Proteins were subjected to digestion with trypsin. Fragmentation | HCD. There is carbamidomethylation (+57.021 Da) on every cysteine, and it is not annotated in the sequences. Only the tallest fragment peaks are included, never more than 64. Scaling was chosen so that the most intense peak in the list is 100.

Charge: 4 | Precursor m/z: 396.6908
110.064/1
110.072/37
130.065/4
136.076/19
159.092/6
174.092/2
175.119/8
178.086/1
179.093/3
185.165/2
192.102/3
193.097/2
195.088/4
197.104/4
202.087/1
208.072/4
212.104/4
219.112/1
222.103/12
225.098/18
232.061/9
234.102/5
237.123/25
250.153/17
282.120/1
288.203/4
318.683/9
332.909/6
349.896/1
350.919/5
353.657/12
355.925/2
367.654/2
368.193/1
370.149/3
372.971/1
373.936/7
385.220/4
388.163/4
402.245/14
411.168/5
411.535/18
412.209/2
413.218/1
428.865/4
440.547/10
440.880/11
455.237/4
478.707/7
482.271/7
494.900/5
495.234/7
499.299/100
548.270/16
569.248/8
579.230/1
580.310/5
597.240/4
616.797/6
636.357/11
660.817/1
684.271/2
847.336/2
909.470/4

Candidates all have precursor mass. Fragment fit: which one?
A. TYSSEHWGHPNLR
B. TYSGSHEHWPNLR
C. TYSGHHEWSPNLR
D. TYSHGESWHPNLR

TYSHGESWHPNLR, option D. b and y ion matches: 11 for A, 9 for B, 9 for C and 14 for D.

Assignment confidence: 99%
Peak assignments: 499.30 (y4) | 110.07 (immonium H) | 237.12 (a2) | 136.08 (immonium Y) | 225.10 (int SH) | 411.54 (y10+++) | 250.15 (y4++) | 548.27 (y9++) | 402.25 (y3) | 636.36 (y5) | 440.88 (y11+++ isotope) | 440.55 (y11+++) | 318.68 (y5++) | 175.12 (y1) | 495.23 (y12+++ isotope) | 482.27 (y4-NH3) | 159.09 (immonium W) | 616.80 (y10++) | 494.90 (y12+++) | 195.09 (int HG) | 385.22 (y3-NH3) | 455.24 (y7++) | 212.10 (int PN) | 388.16 (int YSH) | 909.47 (y7) | 288.20 (y2) | 197.10 (int SH-CO) | 370.15 (int YSH-H2O) | 282.12 (int SHG)